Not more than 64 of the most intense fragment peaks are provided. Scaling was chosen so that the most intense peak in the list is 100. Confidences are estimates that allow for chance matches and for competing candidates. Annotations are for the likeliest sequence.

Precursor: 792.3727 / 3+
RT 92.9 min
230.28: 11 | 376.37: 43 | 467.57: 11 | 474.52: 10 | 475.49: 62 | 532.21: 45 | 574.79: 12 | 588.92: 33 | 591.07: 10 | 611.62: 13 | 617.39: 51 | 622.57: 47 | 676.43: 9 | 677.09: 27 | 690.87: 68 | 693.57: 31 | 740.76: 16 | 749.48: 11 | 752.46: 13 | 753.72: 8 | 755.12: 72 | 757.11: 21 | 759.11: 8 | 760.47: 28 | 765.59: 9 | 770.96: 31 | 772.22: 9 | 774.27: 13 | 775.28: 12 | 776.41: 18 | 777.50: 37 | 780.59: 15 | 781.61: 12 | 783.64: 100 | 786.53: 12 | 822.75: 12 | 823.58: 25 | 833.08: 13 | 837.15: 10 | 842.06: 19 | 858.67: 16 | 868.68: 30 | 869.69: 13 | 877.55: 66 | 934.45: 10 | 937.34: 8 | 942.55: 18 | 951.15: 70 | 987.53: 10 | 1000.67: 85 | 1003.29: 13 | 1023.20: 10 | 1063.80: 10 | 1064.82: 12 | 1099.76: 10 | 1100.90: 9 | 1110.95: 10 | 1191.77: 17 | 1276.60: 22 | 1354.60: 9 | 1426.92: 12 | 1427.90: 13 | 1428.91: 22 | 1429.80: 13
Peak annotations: 376.37 = y1; 475.49 = y2; 622.57 = y3; 693.57 = y4; 777.50 = b14^2; 786.53 = precursor-H2O^3; 833.08 = b15-H2O^2; 842.06 = b15^2; 868.68 = b16-H2O^2; 877.55 = b16^2; 951.15 = b17^2; 1000.67 = b18^2; 1099.76 = y7; 1100.90 = y7 isotope; 1276.60 = b12
Peptide candidates:
  LMAGQEDSNGC[+57.0215]INYEAFVK[+229.1629]	0.90
Residues whose order the peaks leave open: L1-I12, N13-Y14

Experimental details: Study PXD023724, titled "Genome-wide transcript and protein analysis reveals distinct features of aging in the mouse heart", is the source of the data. Species of origin: Mus musculus. Recorded for this sample: strain: Diversity Outbred; material: heart; mixed in run: 10 mice of ages 6, 12 and 18 months, both sexes. The protein sample was treated with trypsin for digestion. Spectra were recorded on Orbitrap Fusion using CID fragmentation. MS2 resolution: low (0.5 m/z tolerance).